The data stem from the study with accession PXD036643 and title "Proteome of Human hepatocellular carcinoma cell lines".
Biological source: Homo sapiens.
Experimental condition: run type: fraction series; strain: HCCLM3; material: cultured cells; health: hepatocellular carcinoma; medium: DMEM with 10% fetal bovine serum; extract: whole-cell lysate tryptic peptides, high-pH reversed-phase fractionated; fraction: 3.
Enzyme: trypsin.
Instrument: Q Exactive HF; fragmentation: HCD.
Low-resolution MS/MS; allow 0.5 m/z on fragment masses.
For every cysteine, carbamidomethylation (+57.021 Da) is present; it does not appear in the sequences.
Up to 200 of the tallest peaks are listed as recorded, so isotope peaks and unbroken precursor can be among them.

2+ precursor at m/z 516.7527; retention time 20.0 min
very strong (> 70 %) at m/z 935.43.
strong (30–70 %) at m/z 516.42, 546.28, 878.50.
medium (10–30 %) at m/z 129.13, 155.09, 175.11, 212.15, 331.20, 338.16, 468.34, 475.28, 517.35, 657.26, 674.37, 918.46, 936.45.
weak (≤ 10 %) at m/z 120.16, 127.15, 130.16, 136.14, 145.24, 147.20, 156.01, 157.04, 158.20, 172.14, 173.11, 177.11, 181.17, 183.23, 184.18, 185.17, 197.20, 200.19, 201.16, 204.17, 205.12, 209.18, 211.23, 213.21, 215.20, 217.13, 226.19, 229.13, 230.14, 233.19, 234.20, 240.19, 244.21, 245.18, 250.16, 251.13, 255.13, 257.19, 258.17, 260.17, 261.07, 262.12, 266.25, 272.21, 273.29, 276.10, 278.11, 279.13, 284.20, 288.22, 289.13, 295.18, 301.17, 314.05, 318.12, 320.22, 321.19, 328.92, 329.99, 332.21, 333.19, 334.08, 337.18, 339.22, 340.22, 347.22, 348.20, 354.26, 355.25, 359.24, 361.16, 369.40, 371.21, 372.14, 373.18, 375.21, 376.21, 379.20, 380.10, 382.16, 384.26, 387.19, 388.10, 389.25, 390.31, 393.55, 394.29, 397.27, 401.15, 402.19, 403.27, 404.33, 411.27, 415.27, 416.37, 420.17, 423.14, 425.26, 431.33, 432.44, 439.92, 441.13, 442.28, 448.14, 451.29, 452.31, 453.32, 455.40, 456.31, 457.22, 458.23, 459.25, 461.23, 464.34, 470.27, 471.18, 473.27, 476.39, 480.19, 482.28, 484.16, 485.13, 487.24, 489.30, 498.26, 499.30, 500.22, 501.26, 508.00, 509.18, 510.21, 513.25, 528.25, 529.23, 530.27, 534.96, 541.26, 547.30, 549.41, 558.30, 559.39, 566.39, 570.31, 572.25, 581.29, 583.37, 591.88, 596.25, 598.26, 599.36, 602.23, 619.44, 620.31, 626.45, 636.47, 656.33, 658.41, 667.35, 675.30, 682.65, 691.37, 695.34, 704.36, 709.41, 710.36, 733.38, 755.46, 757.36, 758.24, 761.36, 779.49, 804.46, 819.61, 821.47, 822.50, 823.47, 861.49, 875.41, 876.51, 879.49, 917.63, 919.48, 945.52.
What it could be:
#1 PGGFQAHYR (secure)
Molecular formula: C47H65N15O12 | Theoretical neutral mass: 1031.4937 Da | Precursor error: -2.8 ppm | Explained intensity: 45% | Backbone bonds with an ion: 8 of 8 | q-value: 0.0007 | Source protein: Sequestosome-1 (SQSTM1, Q13501) | Protein positions: 60-68 | Taxon: Homo sapiens
Marked peaks:
- y1, 175.11
- y2, 338.16
- y3, 475.28
- y4, 546.28
- y5, 674.37
- y6, 821.47
- y7, 878.50
- y8, 935.43
- y8^2, 468.34
- b2, 155.09
- b3, 212.15
- b4, 359.24
- b5, 487.24
- b6, 558.30
- b7, 695.34
- y3-NH3, 458.23
- y5-NH3, 657.26
- y8-NH3, 918.46
- b6-NH3, 541.26
- a2, 127.15
- a3, 184.18
- a4, 331.20
- imm F, 120.16
- imm Y, 136.14
- y3 13C, 476.39
- y4 13C, 547.30
- y5-NH3 13C, 658.41
- y5 13C, 675.30
- y6 13C, 822.50
- y7 13C, 879.49
- y8-NH3 13C, 919.48
- y8 13C, 936.45